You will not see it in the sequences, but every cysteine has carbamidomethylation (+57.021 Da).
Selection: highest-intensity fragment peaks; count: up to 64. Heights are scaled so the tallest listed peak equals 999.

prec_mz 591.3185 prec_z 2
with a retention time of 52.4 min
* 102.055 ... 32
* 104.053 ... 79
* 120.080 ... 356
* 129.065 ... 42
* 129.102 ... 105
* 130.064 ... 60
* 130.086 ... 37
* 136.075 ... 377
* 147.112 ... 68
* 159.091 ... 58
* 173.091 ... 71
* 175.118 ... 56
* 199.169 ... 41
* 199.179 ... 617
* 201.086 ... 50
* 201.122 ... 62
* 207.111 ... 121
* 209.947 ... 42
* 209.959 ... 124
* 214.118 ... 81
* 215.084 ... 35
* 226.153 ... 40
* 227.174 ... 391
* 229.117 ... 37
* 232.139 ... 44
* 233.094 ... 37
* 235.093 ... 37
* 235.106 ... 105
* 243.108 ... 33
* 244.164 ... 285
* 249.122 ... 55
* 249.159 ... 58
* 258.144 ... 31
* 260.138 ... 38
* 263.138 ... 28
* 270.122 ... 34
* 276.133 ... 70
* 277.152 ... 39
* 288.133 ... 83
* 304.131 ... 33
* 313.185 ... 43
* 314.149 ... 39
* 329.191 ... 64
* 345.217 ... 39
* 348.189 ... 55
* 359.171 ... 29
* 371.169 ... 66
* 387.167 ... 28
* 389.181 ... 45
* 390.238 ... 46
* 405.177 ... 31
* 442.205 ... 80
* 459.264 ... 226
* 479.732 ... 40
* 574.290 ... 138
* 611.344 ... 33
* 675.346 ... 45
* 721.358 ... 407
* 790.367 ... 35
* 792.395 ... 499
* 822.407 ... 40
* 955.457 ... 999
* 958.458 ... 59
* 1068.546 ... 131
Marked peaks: y1 +R (175.118) | y2 +G (232.139) | y4 +NI (459.264) | y5 +D (574.290) | y6 +F (721.358) | y7 +A (792.395) | y8 +Y (955.457) | y9 +L (1068.546) | b2 +IL (227.174) | b3 +Y (390.238) | a2 (199.179) | internal-YA-CO (207.111) | internal-YA (235.106) | internal-LY-CO (249.159) | internal-LY (277.152) | internal-LYA (348.189) | imm. F (120.080) | imm. Y (136.075)
ID: ILYAFDNIGR - near certain, 99%
Formula: C55H84N14O15
Precursor mass error: -1.4 ppm
Explained intensity: 65%
Cleavages seen: 8 of 9
From protein: Endothelin-converting enzyme 1-like (LOC116308221, A0A6P8J499)
Position in protein: 236-245

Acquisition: Material from Actinia fragacea was analysed. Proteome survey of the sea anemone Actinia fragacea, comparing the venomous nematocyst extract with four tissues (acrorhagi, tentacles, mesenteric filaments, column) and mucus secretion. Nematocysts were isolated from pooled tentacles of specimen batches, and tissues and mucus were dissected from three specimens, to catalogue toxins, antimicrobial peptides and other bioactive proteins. Recorded for this sample: extract: SDT buffer protein extract, trypsin digest. Proteolytic enzyme: trypsin. Instrument used: Q Exactive HF.